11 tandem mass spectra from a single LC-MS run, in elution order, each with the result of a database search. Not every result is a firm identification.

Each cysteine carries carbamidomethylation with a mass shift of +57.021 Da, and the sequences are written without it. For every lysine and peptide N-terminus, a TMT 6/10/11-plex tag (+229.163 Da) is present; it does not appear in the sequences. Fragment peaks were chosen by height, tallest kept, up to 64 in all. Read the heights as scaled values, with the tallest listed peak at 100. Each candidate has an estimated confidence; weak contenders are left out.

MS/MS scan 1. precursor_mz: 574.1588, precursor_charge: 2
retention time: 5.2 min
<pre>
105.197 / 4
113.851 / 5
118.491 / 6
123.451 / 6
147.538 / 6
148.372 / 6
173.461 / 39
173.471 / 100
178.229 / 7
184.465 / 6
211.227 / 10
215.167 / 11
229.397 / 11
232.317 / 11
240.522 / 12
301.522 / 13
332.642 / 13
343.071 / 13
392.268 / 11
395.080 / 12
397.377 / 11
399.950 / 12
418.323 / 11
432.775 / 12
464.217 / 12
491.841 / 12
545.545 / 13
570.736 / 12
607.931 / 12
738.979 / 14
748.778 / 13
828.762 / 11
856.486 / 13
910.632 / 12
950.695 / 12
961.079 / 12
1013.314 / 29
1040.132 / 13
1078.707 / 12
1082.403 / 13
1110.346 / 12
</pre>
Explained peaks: none made
Peptide matches: no peptide assigned

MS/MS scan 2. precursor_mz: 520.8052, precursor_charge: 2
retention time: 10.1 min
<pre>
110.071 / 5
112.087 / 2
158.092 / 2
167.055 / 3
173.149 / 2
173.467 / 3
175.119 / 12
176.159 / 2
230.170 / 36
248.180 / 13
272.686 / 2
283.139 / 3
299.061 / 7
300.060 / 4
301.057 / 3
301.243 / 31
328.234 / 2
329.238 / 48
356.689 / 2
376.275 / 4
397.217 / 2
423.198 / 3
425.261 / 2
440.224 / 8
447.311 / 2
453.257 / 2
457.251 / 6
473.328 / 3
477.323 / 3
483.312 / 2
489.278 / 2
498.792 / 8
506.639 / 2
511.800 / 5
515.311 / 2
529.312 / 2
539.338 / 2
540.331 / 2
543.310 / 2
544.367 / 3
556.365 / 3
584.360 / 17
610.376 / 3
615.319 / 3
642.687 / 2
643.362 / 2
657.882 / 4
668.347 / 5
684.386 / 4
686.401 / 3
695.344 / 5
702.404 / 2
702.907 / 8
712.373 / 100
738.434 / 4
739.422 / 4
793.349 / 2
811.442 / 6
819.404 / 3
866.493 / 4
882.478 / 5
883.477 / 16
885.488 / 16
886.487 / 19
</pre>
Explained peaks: y1 (175.119), y4 (457.251), y6 (615.319), y7 (712.373), y7^2 (356.689), b1 (329.238), b3 (483.312), b4 (584.360), b6 (738.434), b7 (866.493), y1-NH3 (158.092), y4-NH3 (440.224), y7-NH3 (695.344), a1 (301.243), a4 (556.365), p-H2O^2 (511.800), int PGQ (283.139), immonium R-NH3 (112.087), cleaved tag (230.170)
Peptide matches:
#1 VPGTPGQR, probability 0.80
#2 something else, probability 0.20

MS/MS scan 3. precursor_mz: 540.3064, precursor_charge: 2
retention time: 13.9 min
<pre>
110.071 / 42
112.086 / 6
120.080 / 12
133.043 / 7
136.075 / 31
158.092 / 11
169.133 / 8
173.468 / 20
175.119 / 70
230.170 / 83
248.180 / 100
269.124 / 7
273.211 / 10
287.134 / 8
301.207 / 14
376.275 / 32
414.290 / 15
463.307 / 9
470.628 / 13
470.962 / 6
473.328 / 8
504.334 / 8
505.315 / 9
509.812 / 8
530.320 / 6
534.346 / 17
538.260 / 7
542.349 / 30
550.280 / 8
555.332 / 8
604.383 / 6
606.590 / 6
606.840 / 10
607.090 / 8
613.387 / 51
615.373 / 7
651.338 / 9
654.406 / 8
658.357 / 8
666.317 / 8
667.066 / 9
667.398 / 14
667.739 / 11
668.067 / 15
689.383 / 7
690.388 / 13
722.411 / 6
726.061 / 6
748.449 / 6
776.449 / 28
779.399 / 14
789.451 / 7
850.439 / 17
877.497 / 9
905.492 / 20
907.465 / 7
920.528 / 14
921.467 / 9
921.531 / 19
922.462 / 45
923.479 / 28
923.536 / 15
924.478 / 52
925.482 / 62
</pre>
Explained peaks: y1 (175.119), y4 (538.260), y5 (666.317), y6 (779.399), b1 (301.207), b2 (414.290), b3 (542.349), b4 (613.387), b5 (776.449), b6 (905.492), y1-NH3 (158.092), y2-NH3 (287.134), a1 (273.211), a5 (748.449), a6 (877.497), immonium R-NH3 (112.086), immonium Y (136.075), cleaved tag (230.170)
Peptide matches:
#1 ALQAYER, probability 0.90
Precursor error: +0.8 ppm
Explained intensity: 36%
Organism: Chaetomium thermophilum
Stretches of unproven order: none

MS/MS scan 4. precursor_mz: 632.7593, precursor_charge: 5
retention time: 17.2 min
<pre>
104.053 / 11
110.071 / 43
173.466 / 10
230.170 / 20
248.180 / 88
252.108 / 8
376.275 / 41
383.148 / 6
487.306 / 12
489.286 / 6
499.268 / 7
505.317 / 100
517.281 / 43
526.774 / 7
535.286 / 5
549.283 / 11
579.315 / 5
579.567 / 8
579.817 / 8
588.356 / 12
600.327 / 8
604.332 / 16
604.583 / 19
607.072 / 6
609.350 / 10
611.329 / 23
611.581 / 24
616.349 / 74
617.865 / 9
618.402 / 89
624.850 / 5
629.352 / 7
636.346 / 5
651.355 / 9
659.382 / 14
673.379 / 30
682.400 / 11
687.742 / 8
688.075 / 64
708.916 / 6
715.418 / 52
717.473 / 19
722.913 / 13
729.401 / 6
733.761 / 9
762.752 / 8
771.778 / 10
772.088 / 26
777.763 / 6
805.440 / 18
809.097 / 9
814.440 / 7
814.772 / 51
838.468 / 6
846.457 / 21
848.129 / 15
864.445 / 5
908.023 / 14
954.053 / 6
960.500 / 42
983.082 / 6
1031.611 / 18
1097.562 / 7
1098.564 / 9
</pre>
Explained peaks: none made
Peptide matches: unidentified

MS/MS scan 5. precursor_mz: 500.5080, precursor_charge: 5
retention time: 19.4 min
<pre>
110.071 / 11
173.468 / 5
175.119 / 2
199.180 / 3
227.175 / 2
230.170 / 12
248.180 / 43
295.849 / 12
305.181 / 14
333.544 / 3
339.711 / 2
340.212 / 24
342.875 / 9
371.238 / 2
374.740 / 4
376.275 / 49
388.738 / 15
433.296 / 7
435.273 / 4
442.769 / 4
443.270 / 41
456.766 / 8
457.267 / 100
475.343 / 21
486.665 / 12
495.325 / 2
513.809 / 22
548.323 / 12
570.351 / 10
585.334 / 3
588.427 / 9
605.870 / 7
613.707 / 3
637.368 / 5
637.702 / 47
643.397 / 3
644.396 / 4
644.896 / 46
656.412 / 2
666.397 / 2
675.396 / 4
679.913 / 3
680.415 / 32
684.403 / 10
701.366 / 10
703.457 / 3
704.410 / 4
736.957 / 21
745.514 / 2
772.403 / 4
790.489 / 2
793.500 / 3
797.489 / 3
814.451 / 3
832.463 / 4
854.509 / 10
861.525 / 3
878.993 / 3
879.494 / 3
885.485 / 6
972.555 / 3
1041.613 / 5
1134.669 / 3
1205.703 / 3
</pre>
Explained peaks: none made
Peptide matches: unidentified

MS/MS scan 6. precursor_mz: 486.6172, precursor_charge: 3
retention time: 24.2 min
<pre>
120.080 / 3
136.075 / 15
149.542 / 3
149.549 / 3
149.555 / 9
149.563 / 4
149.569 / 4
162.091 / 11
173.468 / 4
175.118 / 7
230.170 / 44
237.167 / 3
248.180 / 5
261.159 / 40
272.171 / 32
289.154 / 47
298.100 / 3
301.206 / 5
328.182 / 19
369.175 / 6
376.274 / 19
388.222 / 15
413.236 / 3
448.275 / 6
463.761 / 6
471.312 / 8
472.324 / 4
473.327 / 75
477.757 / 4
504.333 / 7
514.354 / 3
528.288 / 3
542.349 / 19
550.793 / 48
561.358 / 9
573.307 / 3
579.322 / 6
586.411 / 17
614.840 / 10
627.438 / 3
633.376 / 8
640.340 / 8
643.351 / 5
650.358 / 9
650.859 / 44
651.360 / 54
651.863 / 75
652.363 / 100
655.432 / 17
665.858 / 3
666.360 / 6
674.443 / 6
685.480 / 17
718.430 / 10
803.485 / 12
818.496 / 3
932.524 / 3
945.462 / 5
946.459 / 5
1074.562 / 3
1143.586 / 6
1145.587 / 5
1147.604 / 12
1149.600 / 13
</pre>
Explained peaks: y1 (175.118), y2 (272.171), y6 (640.340), b2 (471.312), b3 (542.349), b4 (655.432), b5 (818.496), a3 (514.354), a4 (627.438), immonium Y (136.075), cleaved tag (230.170)
Peptide matches:
#1 LQALYPGVDPR, probability 0.30
#2 something else, probability 0.70

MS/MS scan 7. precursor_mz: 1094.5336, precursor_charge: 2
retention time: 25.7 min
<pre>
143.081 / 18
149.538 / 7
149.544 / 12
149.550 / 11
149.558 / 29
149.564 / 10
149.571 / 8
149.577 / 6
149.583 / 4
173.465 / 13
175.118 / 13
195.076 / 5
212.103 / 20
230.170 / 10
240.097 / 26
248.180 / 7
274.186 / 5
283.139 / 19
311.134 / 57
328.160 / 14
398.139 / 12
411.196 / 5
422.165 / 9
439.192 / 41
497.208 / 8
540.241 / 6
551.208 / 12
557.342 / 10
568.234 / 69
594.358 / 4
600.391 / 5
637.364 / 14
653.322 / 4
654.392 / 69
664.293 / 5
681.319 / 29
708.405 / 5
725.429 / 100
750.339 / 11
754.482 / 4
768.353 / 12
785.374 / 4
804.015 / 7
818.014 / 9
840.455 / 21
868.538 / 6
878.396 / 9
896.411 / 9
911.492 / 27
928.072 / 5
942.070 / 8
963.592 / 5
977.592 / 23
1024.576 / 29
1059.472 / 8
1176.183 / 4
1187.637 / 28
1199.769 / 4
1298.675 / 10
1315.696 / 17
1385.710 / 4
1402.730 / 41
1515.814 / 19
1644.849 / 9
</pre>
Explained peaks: none made
Peptide matches: no reliable match

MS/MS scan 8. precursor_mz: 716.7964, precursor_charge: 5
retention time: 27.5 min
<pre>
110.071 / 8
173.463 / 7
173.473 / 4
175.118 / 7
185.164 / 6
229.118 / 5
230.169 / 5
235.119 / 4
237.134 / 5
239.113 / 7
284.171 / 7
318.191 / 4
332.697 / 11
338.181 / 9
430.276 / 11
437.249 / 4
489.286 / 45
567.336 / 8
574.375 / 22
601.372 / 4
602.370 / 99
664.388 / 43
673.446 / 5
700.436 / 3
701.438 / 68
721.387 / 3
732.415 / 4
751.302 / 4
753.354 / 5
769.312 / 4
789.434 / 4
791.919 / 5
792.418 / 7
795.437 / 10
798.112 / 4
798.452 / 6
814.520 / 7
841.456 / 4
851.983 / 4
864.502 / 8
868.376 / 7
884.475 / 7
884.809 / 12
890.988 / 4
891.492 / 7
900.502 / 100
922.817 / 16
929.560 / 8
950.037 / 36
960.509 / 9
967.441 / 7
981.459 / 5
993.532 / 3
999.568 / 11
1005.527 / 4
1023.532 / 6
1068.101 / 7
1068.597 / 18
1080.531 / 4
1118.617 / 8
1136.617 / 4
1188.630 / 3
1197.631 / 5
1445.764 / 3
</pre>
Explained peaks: none made
Peptide matches: unknown

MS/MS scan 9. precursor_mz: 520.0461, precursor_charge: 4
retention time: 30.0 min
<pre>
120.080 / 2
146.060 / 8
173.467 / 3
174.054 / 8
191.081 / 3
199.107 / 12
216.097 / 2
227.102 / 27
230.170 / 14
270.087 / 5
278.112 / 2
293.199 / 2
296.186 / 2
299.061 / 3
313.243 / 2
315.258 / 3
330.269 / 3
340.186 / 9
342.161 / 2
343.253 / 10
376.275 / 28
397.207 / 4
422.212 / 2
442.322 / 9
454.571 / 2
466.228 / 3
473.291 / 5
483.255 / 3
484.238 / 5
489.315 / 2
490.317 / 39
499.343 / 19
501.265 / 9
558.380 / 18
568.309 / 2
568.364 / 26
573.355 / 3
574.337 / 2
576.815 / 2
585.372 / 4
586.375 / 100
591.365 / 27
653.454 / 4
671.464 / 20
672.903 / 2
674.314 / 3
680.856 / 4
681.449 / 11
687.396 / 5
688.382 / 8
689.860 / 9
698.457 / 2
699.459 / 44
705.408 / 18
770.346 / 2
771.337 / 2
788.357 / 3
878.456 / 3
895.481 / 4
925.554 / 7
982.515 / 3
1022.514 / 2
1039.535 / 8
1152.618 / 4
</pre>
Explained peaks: none made
Peptide matches: no confident match

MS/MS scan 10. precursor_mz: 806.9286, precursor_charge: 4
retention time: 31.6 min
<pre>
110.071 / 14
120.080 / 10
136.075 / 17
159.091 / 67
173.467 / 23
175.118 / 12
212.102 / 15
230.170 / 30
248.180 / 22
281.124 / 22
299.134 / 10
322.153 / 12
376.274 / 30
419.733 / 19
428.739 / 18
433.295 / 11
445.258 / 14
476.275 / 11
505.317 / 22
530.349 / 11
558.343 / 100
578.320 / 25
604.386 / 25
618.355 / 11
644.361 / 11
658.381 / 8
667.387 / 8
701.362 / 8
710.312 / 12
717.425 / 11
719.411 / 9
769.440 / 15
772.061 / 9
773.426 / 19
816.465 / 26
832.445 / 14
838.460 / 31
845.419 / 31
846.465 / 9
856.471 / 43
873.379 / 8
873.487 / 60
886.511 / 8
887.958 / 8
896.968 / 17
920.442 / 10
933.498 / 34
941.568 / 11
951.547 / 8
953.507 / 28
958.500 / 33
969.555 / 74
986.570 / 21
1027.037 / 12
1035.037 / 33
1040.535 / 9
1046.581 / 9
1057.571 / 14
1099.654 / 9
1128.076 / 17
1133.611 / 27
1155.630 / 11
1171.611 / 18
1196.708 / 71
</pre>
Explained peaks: none made
Peptide matches: no reliable match
Part of the spectrum fits: EQVDSGLVGGISLSEVSAATLR, charge 3, m/z 806.44; its peaks: y1 (175.118), y6 (618.355), b4 (701.362), y7 (717.425), b6 (845.419), y8 (846.465), y9 (933.498), b7 (958.500), y10 (1046.581), b8 (1057.571), y11 (1133.611), b10 (1171.611)

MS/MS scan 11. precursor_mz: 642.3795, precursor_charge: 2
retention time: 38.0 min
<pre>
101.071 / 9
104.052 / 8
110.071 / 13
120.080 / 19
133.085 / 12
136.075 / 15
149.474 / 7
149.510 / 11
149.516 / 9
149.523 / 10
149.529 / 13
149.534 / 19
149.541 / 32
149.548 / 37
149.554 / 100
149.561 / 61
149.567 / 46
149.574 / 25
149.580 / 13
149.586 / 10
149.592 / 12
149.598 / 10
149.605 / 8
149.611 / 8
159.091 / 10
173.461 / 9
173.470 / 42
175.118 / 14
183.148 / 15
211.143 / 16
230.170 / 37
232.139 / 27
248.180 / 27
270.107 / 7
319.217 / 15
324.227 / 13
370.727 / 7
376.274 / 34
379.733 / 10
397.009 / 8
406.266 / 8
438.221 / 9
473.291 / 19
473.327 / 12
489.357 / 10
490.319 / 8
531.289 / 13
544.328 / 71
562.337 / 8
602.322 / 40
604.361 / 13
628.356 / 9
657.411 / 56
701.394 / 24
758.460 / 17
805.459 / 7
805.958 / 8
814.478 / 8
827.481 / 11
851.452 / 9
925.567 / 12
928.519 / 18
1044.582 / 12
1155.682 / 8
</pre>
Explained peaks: none made
Peptide matches: no confident match

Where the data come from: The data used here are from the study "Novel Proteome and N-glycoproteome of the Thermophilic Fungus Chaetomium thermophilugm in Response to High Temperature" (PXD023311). Taxonomy: Thermochaetoides thermophila. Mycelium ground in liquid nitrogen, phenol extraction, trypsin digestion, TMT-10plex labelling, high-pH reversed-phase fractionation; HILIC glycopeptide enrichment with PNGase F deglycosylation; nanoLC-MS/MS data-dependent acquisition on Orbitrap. Experimental condition: strain: CGMCC 3.17990; material: mycelium; medium: CCM medium; time: 3 days growth; temperature: 30, 50 and 55 °C mixed in one TMT set; fraction: 18. Cleaved with trypsin. Measured on Q Exactive Plus (HCD).